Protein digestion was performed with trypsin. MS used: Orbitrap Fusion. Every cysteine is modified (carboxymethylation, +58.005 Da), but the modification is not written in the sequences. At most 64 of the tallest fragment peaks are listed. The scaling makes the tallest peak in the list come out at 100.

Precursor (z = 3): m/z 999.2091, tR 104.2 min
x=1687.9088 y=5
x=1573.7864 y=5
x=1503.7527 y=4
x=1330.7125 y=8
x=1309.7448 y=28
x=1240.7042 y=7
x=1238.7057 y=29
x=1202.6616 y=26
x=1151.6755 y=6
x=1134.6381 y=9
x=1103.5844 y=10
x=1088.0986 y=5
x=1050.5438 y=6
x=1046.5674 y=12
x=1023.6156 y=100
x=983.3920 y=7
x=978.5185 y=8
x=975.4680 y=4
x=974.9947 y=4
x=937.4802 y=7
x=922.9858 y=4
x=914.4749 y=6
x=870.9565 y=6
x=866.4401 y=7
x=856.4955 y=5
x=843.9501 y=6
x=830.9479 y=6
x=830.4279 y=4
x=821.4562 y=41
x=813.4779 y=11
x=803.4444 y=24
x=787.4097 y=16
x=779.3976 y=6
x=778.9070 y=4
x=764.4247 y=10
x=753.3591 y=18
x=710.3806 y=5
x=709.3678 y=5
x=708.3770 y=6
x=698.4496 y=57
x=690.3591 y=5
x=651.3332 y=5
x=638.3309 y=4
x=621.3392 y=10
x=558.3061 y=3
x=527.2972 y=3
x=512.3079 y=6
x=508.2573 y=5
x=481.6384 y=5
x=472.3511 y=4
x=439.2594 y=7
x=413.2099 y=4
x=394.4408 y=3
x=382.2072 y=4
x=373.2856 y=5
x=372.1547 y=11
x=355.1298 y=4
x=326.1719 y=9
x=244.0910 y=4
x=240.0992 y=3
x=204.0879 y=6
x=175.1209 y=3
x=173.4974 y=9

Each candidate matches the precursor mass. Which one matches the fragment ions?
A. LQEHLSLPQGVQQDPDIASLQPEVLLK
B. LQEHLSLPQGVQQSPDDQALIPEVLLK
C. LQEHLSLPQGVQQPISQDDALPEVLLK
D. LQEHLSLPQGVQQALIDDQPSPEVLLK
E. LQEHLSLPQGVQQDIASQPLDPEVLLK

E, i.e. LQEHLSLPQGVQQDIASQPLDPEVLLK.

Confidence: confident, 99%
Peaks accounted for:
  373.2856 y3
  472.3511 y4
  698.4496 y6
  813.4779 y7
  1023.6156 y9
  512.3079 y9++
  1151.6755 y10
  1238.7057 y11
  1309.7448 y12
  1088.0986 y20++
  508.2573 b4
  621.3392 b5
  708.3770 b6
  821.4562 b7
  1046.5674 b9
  1103.5844 b10
  1202.6616 b11
  1330.7125 b12
  1573.7864 b14
  787.4097 b14++
  843.9501 b15++
  922.9858 b17++
  1134.6381 y10-NH3
  690.3591 b6-H2O
  803.4444 b7-H2O
  870.9565 b16-NH3++
  914.4749 b17-NH3++
  326.1719 internal-PLD
  372.1547 internal-QQD
  439.2594 internal-PEVL
  638.3309 internal-PQGVQQ